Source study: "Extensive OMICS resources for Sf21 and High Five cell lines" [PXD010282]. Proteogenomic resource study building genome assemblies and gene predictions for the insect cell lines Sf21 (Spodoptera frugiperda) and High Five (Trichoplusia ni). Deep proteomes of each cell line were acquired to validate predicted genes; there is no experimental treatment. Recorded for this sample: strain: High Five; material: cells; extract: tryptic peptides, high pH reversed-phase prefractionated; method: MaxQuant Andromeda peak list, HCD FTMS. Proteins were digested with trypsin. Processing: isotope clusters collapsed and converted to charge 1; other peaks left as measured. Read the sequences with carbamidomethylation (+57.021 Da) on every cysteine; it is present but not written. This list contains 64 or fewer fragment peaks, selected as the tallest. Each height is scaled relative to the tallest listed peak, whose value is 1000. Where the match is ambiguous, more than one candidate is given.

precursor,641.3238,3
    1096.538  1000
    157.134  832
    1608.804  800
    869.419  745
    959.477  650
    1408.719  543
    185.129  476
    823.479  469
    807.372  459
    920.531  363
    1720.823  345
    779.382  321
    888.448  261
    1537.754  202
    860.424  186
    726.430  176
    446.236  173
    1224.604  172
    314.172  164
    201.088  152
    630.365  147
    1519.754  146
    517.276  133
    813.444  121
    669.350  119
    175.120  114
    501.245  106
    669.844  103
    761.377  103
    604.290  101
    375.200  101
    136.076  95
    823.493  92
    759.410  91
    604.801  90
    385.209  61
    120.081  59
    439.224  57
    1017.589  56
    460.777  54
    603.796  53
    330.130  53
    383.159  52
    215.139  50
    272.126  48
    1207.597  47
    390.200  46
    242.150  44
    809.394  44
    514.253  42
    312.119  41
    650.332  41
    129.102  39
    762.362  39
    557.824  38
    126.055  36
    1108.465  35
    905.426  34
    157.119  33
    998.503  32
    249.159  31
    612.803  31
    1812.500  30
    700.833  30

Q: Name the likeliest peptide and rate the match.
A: ALEAEALQHAEELAAAER
Conf.: 99%

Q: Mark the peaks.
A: 157.134 is a2, 175.120 is y1, 185.129 is b2, 201.088 is internal EA, 242.150 is internal LQ, 272.126 is internal AEA, 312.119 is internal EAE-H2O, 314.172 is b3, 330.130 is internal EAE, 375.200 is y3, 385.209 is b4, 446.236 is y4, 514.253 is b5, 517.276 is y5, 603.796 is y11-H2O²⁺, 604.290 is y11-NH3²⁺, 612.803 is y11²⁺, 630.365 is y6, 669.350 is y12²⁺, 759.410 is y7, 809.394 is b8-NH3, 860.424 is y16-H2O²⁺, 869.419 is y16²⁺, 888.448 is y8, 959.477 is y9, 1096.538 is y10, 1224.604 is y11, 1408.719 is y13, 1519.754 is y14-H2O, 1537.754 is y14, 1608.804 is y15, 1720.823 is y16-NH3

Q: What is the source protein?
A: Myosin heavy chain, non-muscle isoform X1 (LOC113492215, A0A7E5VAS2, Trichoplusia ni), residues 1681 to 1698.

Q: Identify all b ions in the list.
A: b2, b3, b4 and b5.

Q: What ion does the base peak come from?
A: The peak at m/z 1096.538 is assigned to y10, which represents the last 10 residues (HAEELAAAER), charge 1+.